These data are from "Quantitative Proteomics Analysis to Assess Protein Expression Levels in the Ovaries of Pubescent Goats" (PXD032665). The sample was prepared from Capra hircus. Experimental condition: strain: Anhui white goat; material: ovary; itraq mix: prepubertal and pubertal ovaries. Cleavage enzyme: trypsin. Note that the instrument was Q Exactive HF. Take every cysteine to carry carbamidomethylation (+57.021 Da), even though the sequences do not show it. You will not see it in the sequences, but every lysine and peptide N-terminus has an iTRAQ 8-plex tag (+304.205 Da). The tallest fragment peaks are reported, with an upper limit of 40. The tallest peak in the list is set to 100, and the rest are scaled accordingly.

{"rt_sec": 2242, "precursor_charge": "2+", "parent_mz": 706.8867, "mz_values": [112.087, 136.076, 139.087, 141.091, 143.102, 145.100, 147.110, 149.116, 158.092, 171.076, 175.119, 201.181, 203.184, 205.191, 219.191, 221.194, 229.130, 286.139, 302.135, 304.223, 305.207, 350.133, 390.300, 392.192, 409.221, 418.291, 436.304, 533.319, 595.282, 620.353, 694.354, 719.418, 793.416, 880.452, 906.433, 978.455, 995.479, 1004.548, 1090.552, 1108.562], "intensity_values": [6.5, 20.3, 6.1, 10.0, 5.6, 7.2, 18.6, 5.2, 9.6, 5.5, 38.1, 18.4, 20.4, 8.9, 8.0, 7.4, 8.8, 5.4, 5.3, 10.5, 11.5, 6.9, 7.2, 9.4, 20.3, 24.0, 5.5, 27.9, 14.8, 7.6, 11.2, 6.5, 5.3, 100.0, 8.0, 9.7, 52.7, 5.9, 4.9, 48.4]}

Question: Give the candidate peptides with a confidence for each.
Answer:
  LN[Deamidated]SVVGEYAR (0.99)

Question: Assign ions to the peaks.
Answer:
mz,ion
880.452,y8
995.479,y9
175.119,y1
533.319,b2
418.291,b1
136.076,Y immonium
409.221,y3
595.282,y5
694.354,y6
978.455,y9-17
158.092,y1-17
392.192,y3-17
229.130,y2-17
620.353,b3
390.300,a1
350.133,int(GEY)
719.418,b4
112.087,R-17 immonium
1004.548,b7
286.139,int(VGE)
793.416,y7
302.135,int(N[Deamidated]SV)

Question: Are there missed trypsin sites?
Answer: None present.

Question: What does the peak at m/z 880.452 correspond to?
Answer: Ion y8 is the peak at m/z 880.452: the last 8 residues (SVVGEYAR), charge 1+.